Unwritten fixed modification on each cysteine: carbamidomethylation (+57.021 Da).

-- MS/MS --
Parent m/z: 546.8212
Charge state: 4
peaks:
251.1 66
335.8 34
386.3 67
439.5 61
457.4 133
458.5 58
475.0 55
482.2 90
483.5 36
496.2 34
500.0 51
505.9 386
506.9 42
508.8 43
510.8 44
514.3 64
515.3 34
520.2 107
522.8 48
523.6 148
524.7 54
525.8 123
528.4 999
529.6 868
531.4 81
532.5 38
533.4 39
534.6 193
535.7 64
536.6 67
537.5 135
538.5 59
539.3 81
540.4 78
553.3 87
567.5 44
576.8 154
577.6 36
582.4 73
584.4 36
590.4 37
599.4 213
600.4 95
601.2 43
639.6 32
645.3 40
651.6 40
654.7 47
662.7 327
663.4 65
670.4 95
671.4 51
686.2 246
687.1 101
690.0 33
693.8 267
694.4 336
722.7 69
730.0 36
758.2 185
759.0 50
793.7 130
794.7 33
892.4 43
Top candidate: KAPAKAPAAAAGKPAAAAAAAAPAAK
Confidence: high
Also possible: none in contention
Theoretical neutral mass: 2183.2539 Da
Matched intensity: 47%
Bonds covered: 12 of 25
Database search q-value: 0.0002
From protein: C2H2-type domain-containing protein (CHLRE_17g701050v5, A0A2K3CNX7)
Neutral mass: 2183.256 Da
Order not shown by the fragments: P3-K5, A6-A9, A10-G12, K13-A15, P23-K26
Identified fragments: [(386.3, "y4"), (457.4, "y5"), (482.2, "b17+++"), (496.2, "b5"), (505.9, "b18+++"), (528.4, "y6"), (539.3, "a6"), (553.3, "b20+++"), (576.8, "b21+++"), (590.4, "y14++"), (599.4, "y7"), (600.4, "y7 M+1"), (651.6, "b15++"), (662.7, "y24+++"), (670.4, "y8"), (671.4, "y8 M+1"), (686.2, "y25+++"), (690.0, "y17++"), (722.7, "b17++"), (758.2, "b18++"), (793.7, "b19++")]

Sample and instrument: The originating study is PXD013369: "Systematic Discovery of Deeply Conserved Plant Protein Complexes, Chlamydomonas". Sample source (organism): Chlamydomonas reinhardtii. Recorded for this sample: run type: fraction series; strain: UTEX 2337 (cell wall-less); material: whole cells; extract: nuclear extract (CelLytic PN kit); method: size exclusion fractionation (BioSep-SEC-s4000), Orbitrap Fusion; fraction: 27. Proteins were subjected to digestion with trypsin. MS2 resolution: low (0.5 m/z tolerance).